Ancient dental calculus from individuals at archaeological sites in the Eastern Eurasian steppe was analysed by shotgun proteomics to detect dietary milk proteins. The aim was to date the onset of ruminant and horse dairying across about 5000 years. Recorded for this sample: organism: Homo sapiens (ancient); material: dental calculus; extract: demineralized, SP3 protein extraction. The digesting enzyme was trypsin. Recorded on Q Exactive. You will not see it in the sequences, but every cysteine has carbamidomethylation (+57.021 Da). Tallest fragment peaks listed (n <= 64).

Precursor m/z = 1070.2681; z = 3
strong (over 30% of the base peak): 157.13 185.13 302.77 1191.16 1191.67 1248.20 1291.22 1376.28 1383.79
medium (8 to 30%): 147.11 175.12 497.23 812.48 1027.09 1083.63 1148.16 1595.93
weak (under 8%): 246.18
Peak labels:
y1 +K: 147.11
y2 +V: 246.18
y8: 812.48
y14: 1383.79
y16 +LV: 1595.93
y23^2+: 1191.16
y25^2+ +SL: 1291.22
y27^2+ +GL: 1376.28
b2 +AL: 185.13
b6-18: 497.23
a2: 157.13
y23^2+ iso1: 1191.67
Interpretation: ALSDAGLSLSEIDEVILVGGSTRIPAVVEAVK (prob. 90%)
Modifications: none
Molecular formula: C141H242N36O48
Calculated mass: 3207.7602 Da
Observed mass: 3207.782 Da
Termini: one end was not made by the enzyme
Stretches of unproven order: A1-L2, S3-A5, G6-L7, S8-L9, S10-I16, L17-V18, G19-I24, P25-A30